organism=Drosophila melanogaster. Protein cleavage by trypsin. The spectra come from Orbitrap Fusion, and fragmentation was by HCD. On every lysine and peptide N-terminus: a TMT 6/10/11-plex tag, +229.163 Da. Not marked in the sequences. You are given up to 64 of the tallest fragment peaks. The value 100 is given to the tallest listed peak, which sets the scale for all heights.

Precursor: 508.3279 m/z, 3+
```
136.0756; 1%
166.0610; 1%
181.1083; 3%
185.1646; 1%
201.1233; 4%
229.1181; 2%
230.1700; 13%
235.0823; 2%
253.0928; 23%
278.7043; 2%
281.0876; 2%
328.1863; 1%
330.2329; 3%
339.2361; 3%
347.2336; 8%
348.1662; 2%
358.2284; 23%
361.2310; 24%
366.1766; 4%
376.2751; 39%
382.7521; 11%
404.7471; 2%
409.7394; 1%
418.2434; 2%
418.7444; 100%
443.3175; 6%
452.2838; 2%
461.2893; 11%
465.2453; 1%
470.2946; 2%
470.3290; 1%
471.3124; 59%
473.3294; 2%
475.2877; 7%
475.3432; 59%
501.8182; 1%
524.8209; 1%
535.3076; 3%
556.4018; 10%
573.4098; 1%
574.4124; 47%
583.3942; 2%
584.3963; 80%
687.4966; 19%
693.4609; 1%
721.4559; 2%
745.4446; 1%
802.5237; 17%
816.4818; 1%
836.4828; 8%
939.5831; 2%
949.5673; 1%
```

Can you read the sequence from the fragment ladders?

The precursor ion at m/z 508.3279 carries charge 3+, so its neutral mass is 1521.962 Da.

y series, C-terminal residue first, counted from water plus a proton (19.018):
y1 376.2751: +357.2573 = K(+229.16)
y2 475.3432: +99.0681 = V
y3 574.4124: +99.0692 = V
y4 687.4966: +113.0842 = L/I
y5 802.5237: +115.0271 = D
y6 939.5831: +137.0594 = H
Final y -> MH+: 583.39 = a gap (residues unknown)

b series from the N-terminal end, starting value H+ (1.007):
b1 358.2284: +357.2211 = Q with the terminal +229.16
b2 471.3124: +113.0840 = L/I
b3 584.3963: +113.0839 = L/I
b4 721.4559: +137.0596 = H
b5 836.4828: +115.0269 = D
b6 949.5673: +113.0845 = L/I
What is left from the last b ion to MH+ less water: 555.39 = a gap (residues unknown)

Matched to QLIHDIVVK, 1521.965 Da calc. Note that the steps do not separate L from I.

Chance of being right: 99%
Explained peaks: 201.1233 int DI-CO, 229.1181 int DI, 230.1700 tag ion, 253.0928 int HD, 328.1863 int DIV, 330.2329 a1, 358.2284 b1, 361.2310 b4++, 366.1766 int IHD, 376.2751 y1, 409.7394 b5-H2O++, 418.7444 b5++, 443.3175 a2, 461.2893 y6-H2O++, 465.2453 int HDIV, 470.2946 y6++, 471.3124 b2, 475.2877 b6++, 475.3432 y2, 524.8209 b7++, 556.4018 a3, 574.4124 y3, 584.3963 b3, 687.4966 y4, 693.4609 a4, 721.4559 b4, 802.5237 y5, 836.4828 b5, 939.5831 y6, 949.5673 b6